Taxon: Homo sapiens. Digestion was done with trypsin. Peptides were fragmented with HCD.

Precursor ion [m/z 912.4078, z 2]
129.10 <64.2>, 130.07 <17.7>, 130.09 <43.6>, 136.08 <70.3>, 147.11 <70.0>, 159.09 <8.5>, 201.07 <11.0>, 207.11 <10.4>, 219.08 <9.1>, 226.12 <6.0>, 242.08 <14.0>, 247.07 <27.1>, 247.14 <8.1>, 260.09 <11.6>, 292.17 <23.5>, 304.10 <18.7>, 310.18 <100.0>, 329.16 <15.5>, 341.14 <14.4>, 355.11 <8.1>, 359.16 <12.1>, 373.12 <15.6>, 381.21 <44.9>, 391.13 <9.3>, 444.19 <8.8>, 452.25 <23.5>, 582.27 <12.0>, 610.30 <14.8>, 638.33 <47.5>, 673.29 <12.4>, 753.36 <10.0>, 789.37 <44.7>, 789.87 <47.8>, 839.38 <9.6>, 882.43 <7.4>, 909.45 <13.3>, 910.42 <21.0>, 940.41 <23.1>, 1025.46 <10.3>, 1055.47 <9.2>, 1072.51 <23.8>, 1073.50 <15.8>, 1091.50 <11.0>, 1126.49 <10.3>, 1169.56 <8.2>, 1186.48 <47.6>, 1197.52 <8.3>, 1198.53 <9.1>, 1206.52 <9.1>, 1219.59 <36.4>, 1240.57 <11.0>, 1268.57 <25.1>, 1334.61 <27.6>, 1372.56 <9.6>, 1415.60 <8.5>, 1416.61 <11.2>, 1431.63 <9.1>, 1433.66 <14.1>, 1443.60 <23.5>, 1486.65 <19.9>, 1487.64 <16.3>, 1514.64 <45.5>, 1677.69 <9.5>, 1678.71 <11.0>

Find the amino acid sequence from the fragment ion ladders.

Precursor neutral mass is 1822.801 Da (m/z 912.4078, charge state 2+).

y ions read from the C-terminal end; the starting point is water plus a proton (19.018):
y1 147.11: +128.09 = K
y2 310.18: +163.07 = Y
y3 381.21: +71.03 = A
y4 452.25: +71.04 = A
y5 638.33: +186.08 = W
y6 753.36: +115.03 = D
y7 909.45: +156.09 = R
y9 1219.59: +310.14 = tentatively F + Y, order unknown
y10 1334.61: +115.02 = D
Between the last y ion and the whole peptide (MH+): 489.20 = a gap, not read here

b series read N-terminus first; origin at a proton (1.007):
b2 247.07: +246.06 = tentatively D + M, order unknown
b3 304.10: +57.03 = G
b4 391.13: +87.03 = S
b 1186.48: +795.35 = a gap, not read here
b 1372.56: +186.08 = W
b 1443.60: +71.04 = A
b 1514.64: +71.04 = A
b 1677.69: +163.05 = Y
Gap from the last b ion to MH+ - H2O: 128.11 = K

Joining the ladders at b 391.13 and y 1334.61: 99.08 = V

That gives <gap 246.06>GSVD<gap 310.14>RDWAAYK; these steps do not settle the rest.

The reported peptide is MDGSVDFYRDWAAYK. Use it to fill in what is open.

The gap of 246.06 is MD, calculated 246.067.
The gap of 310.14 is FY, calculated 310.132.
Peptide mass: 1822.798 Da (calculated).

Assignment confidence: confident, 99%
Peaks accounted for: [(129.10, "y1-H2O"), (130.09, "y1-NH3"), (136.08, "immonium Y"), (147.11, "y1"), (159.09, "immonium W"), (219.08, "a2"), (242.08, "DGS-H2O internal"), (247.07, "b2"), (260.09, "DGS internal"), (292.17, "y2-H2O"), (304.10, "b3"), (310.18, "y2"), (329.16, "WAA internal"), (359.16, "DGSV internal"), (373.12, "b4-H2O"), (381.21, "y3"), (391.13, "b4"), (444.19, "DWAA internal"), (452.25, "y4"), (582.27, "DFYR internal"), (610.30, "y9^2"), (638.33, "y5"), (753.36, "y6"), (789.37, "y13^2"), (789.87, "y13^2 13C"), (909.45, "y7"), (1186.48, "b10"), (1219.59, "y9"), (1334.61, "y10"), (1372.56, "b11"), (1415.60, "a12"), (1416.61, "a12 13C"), (1443.60, "b12"), (1514.64, "b13"), (1677.69, "b14"), (1678.71, "b14 13C")]